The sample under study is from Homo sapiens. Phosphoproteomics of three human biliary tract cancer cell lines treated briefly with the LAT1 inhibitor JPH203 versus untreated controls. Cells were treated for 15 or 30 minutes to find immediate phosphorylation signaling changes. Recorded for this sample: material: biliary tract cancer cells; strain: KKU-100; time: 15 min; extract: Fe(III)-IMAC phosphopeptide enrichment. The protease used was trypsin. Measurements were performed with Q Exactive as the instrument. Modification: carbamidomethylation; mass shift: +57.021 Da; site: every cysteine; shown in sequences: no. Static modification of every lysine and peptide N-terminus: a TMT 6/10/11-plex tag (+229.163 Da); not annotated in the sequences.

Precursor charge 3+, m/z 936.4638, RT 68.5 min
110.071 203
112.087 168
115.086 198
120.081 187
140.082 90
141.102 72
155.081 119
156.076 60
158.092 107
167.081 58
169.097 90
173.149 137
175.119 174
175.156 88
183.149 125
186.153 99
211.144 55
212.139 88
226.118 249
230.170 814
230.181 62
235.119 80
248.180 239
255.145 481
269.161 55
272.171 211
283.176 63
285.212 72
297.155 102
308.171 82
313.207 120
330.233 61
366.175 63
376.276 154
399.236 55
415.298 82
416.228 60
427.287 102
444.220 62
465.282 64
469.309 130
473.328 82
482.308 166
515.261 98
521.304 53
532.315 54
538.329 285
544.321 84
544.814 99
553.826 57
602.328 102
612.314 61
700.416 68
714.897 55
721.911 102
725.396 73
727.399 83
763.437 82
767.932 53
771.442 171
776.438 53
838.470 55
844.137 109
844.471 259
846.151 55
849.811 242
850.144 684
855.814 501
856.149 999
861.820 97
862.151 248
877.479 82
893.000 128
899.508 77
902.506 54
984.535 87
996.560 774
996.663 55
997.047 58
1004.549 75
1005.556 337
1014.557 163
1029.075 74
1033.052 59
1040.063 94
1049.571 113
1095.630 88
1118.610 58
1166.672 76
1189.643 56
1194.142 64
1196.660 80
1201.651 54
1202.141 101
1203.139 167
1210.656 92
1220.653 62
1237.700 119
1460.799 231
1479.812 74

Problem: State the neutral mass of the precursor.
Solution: (m/z − 1.00728) × 3 = 2806.370 Da.

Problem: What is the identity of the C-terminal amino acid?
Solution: R (arginine).

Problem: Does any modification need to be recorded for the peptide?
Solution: Modified: yes (oxidation on M1, phosphorylation on S3 and phosphorylation on S11).

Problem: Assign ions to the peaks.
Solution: 230.170 is cleaved tag, 996.560 is y10, 255.145 is y2-NH3, 1005.556 is y21-H3PO4++, 844.471 is y18-H3PO4++, 226.118 is PGA internal, 1460.799 is y16-H3PO4, 272.171 is y2, 120.081 is F immonium, 175.119 is y1, 112.087 is R-NH3 immonium, 482.308 is y4, 469.309 is b2-CH4SO, 893.000 is y19-H3PO4++, 1237.700 is y13, 158.092 is y1-NH3, 297.155 is QPA internal, 602.328 is b3-H3PO4, 515.261 is PGAAFA internal, 1095.630 is y11, 899.508 is y9, 1166.672 is y12, 700.416 is y6, 465.282 is y4-NH3, 444.220 is PGAAF internal

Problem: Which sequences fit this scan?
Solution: M[Oxidation]RS[Phospho]PQPARPGS[Phospho]AAVPGAAFAPIPR
Confidence: 99%